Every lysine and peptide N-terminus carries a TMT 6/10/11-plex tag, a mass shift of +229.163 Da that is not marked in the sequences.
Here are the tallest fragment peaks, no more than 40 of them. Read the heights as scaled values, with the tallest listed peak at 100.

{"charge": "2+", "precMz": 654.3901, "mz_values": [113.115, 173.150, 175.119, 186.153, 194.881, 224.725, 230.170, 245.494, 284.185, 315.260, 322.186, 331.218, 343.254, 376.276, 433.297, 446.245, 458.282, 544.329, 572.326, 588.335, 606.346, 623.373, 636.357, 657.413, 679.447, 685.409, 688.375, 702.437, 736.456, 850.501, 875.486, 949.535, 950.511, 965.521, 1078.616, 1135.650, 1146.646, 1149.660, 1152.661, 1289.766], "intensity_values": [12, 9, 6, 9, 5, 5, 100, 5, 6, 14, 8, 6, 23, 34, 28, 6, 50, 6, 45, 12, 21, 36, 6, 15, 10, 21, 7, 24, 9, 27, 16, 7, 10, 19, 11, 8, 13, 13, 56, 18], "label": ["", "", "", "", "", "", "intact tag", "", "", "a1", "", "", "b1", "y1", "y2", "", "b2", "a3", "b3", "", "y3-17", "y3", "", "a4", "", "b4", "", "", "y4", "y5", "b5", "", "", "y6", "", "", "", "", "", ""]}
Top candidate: LDNIW[Trp->Kynurenin]GK
Est. probability: 0.90
Theoretical neutral mass: 1306.7651 Da | Error: +0.4 ppm | Share of listed intensity explained: 63% | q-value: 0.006

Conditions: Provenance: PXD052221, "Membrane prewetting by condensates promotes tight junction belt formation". The analysed material came from Canis lupus familiaris. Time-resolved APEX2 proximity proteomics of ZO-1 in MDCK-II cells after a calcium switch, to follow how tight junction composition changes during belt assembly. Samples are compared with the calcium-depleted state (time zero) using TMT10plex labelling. Experimental condition: strain: MDCK-II. The peptides come from proteins digested with trypsin. The mass spectrometer was Orbitrap Fusion Lumos.